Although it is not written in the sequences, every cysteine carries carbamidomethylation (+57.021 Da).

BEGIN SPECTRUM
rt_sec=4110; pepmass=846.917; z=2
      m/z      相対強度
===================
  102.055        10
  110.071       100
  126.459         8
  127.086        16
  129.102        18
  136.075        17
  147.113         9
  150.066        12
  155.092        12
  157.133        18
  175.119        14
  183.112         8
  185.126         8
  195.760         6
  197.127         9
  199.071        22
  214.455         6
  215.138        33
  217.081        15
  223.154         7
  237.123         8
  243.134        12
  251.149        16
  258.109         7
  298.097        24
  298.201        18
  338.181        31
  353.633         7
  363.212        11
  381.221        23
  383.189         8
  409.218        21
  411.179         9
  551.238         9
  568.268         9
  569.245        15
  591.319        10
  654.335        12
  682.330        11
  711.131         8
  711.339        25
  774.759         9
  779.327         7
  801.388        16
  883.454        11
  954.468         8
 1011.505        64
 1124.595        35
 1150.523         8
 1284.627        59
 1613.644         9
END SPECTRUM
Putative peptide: GTLHCIGATTITEYR - secure
Mods: only the fixed ones; Matched intensity: 65%; Bond coverage: 8 of 14; Protein match: Chaperone ATPase (DASC09_013090, A0AAV5QGY0); Residues whose order the peaks leave open: G1-L3, G7-A8, T9-I11, T12-E13
Identified fragments:
175.119	y1+
338.181	y2+
568.268	y4+
883.454	y7+
1011.505	y9+
1124.595	y10+
1284.627	y11+
711.339	y12++
409.218	b4+
569.245	b5+
682.330	b6+
551.238	b5-H2O+
381.221	a4+
654.335	a6+
197.127	int. TL-H2O
215.138	int. TL
223.154	int. LH-CO
251.149	int. LH
298.097	int. HC
411.179	int. LHC
102.055	E immonium
110.071	H immonium
136.075	Y immonium

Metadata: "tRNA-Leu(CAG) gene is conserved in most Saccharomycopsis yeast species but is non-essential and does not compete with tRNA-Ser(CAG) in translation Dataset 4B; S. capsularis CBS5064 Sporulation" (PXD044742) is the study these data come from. Biological source: Saccharomycopsis capsularis. Recorded for this sample: strain: CBS 5064; material: cells; treatment: sporulation conditions; medium: YM agar; time: 24 days at 25 °C. Enzymatic digestion was performed using trypsin. Spectra were recorded on Q Exactive using HCD fragmentation.